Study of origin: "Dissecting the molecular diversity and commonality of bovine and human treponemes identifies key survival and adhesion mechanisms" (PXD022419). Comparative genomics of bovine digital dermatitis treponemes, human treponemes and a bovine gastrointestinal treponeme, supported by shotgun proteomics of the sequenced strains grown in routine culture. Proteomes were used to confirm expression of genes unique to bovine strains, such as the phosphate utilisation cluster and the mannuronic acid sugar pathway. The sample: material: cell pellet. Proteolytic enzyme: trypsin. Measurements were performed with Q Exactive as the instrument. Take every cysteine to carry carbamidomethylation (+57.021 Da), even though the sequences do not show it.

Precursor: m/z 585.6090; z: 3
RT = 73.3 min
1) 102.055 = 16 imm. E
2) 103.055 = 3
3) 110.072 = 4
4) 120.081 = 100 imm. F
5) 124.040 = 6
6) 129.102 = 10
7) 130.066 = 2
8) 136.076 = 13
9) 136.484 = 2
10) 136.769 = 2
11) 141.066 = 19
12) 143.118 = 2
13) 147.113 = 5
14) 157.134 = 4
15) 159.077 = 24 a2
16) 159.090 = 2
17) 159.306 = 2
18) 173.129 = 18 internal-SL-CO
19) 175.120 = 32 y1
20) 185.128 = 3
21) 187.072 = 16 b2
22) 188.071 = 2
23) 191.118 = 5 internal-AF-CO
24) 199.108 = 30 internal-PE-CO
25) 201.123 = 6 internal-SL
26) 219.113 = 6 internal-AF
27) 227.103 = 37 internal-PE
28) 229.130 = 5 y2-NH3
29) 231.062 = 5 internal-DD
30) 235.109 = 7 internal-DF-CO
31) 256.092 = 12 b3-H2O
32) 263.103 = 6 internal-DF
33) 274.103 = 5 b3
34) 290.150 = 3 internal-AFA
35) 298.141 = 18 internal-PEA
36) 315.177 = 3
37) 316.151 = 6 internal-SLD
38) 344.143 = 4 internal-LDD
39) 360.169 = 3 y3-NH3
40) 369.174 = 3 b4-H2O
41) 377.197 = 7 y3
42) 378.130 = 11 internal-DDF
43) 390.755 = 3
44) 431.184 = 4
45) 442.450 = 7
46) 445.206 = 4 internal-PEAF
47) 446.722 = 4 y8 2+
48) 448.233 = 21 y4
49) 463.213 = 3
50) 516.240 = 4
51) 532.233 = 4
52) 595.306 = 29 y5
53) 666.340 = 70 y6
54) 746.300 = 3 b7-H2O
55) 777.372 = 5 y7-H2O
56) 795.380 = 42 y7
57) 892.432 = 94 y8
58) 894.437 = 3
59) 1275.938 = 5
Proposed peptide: GESLDDFVPEAFAMAR, confident
Chemical formula: C77H115N19O26S | Monoisotopic mass: 1753.7981 Da | Share of listed intensity explained: 85% | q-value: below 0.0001 | Precursor neutral mass: 1753.805 Da | Order not shown by the fragments: G1-E2, L4-V8, M14-A15